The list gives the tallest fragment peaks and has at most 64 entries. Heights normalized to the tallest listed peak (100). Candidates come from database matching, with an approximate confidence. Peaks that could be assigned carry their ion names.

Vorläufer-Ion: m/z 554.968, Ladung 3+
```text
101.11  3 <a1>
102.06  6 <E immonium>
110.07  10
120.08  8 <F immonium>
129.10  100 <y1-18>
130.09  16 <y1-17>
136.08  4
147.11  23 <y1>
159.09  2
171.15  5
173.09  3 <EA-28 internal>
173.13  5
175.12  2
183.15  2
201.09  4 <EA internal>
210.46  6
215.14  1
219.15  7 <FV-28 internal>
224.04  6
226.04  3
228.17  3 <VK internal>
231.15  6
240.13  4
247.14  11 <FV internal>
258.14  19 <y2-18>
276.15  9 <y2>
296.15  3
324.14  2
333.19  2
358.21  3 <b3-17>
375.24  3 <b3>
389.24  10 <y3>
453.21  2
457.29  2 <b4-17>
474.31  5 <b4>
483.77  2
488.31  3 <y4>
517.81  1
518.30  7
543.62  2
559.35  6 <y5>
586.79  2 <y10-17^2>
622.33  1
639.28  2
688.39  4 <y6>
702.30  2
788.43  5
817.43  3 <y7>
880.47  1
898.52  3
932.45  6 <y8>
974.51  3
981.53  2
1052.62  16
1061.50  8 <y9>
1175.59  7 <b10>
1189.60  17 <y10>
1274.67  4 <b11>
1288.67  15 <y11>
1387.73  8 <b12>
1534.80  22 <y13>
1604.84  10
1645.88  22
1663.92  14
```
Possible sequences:
  KFVVKEDEEAVLEK, high, 99%
Modifications: none; Molecular formula: C75H123N17O25; Monoisotopic mass: 1661.8876 Da; Bonds covered: 12 of 13; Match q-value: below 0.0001; From protein: Swarming motility protein SwrD (swrD, C0H412); Residues: 37-50; Species: Bacillus subtilis; Residues the ladder does not order: F2-V3

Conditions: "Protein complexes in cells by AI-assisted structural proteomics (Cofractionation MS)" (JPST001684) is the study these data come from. This sample is of Bacillus subtilis subsp. subtilis str. 168 origin. Recorded for this sample: strain: 168. The proteins were cleaved with trypsin. Tandem mass spectra were obtained on Q Exactive.